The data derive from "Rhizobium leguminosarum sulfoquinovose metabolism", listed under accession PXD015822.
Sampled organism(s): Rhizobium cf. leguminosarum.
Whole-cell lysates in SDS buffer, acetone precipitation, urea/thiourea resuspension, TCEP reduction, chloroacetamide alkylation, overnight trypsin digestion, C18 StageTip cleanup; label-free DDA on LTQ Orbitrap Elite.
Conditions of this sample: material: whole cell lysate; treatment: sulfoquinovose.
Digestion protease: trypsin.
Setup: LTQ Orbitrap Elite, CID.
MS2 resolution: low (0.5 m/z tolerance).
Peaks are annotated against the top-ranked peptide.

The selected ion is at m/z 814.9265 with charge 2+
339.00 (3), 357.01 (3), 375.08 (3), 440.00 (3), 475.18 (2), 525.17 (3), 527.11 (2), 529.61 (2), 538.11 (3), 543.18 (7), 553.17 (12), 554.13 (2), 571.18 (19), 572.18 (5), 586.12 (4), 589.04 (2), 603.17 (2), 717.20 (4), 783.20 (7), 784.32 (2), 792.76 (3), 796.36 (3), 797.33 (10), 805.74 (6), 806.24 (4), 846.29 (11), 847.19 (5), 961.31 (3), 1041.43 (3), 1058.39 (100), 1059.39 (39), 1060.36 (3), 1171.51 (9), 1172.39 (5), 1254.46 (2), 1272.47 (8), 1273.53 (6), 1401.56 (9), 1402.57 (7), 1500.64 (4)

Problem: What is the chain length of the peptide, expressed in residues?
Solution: It contains 14 residues.

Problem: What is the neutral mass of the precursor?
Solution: Subtract 1.00728 from the m/z and multiply the result by 2: 1627.838 Da.

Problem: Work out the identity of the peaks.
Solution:
b3-H2O	339.00
y3	375.08
b4-H2O	440.00
y9++	529.61
a5	543.18
b5-H2O	553.17
b5	571.18
y10++	586.12
y6	717.20
b7	783.20
b7 iso1	784.32
y7	846.29
y7 iso1	847.19
y8	961.31
y9-NH3	1041.43
y9	1058.39
y9 iso1	1059.39
y10	1171.51
y10 iso1	1172.39
y11	1272.47
y11 iso1	1273.53
y12	1401.56
y12 iso1	1402.57
y13	1500.64

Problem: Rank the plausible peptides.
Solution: KVETLPDEQTLAER
Probability correct: 99%
Competing matches: n/a

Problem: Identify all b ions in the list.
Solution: b5 and b7.